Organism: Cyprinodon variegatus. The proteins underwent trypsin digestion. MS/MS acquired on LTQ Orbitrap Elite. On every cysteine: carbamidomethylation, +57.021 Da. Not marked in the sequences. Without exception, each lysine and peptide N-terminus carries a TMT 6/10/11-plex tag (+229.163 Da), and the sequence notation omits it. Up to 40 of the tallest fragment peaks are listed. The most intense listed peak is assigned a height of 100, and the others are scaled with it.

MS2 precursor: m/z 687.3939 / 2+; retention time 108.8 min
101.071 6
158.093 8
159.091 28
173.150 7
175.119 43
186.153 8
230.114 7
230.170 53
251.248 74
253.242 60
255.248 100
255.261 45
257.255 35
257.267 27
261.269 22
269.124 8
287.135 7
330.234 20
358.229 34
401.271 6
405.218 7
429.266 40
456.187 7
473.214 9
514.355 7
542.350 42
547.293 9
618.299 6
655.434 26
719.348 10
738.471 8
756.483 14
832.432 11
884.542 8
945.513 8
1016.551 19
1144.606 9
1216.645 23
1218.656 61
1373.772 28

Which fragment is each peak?
175.12: y1, 618.30: y4, 719.35: y5, 832.43: y6, 945.51: y7, 1016.55: y8, 358.23: b1, 429.27: b2, 542.35: b3, 655.43: b4, 756.48: b5, 884.54: b6, 158.09: y1-NH3, 287.14: y2-NH3, 473.21: y3-NH3, 738.47: b5-H2O, 330.23: a1, 401.27: a2, 514.36: a3, 1373.77: p, 101.07: imm. Q, 159.09: imm. W, 230.17: tag ion

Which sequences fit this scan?
QAILTQWER
How sure: 99%
Not ruled out: none close

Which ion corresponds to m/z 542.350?
Peak m/z 542.350 -> b3: the first 3 residues (QAI), charge 1+.

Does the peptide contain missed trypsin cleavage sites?
It has none.

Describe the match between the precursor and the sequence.
The m/z calculates to 687.3906, so the error is +4.8 ppm.

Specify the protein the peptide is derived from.
Flavin-containing monooxygenase (A0A3Q2CCF3), residues 339 to 347; the same sequence is also encoded elsewhere (other genes: 2).